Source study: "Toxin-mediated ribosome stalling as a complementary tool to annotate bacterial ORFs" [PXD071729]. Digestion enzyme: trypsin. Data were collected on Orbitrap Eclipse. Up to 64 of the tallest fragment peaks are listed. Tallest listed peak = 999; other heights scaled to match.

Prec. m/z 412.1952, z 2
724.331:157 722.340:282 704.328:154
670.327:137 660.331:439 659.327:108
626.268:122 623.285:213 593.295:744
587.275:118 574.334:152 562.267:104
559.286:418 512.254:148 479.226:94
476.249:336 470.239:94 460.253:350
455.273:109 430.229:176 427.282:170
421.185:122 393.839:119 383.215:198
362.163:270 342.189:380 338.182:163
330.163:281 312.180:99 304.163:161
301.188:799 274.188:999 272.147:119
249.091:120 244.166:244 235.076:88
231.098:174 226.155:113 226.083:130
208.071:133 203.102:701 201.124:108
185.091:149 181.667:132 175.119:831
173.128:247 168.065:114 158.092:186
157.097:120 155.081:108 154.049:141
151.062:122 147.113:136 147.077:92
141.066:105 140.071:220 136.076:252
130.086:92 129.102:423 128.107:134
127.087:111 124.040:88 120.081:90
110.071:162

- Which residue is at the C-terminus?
  That is lysine (K).

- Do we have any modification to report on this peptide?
  None to report.

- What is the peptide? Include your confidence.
  TEYEGPK - 99%

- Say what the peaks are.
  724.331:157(?) 722.340:282(y6) 704.328:154(y6-H2O)
670.327:137(?) 660.331:439(?) 659.327:108(?)
626.268:122(?) 623.285:213(?) 593.295:744(y5)
587.275:118(?) 574.334:152(?) 562.267:104(?)
559.286:418(?) 512.254:148(?) 479.226:94(?)
476.249:336(?) 470.239:94(?) 460.253:350(?)
455.273:109(?) 430.229:176(y4) 427.282:170(?)
421.185:122(?) 393.839:119(?) 383.215:198(?)
362.163:270(?) 342.189:380(?) 338.182:163(?)
330.163:281(?) 312.180:99(?) 304.163:161(?)
301.188:799(y3) 274.188:999(?) 272.147:119(?)
249.091:120(?) 244.166:244(y2) 235.076:88(?)
231.098:174(b2) 226.155:113(y2-H2O) 226.083:130(?)
208.071:133(?) 203.102:701(a2) 201.124:108(?)
185.091:149(?) 181.667:132(?) 175.119:831(?)
173.128:247(?) 168.065:114(?) 158.092:186(?)
157.097:120(?) 155.081:108(?) 154.049:141(?)
151.062:122(?) 147.113:136(y1) 147.077:92(?)
141.066:105(?) 140.071:220(?) 136.076:252(imm Y)
130.086:92(y1-NH3) 129.102:423(y1-H2O) 128.107:134(?)
127.087:111(?) 124.040:88(?) 120.081:90(?)
110.071:162(?)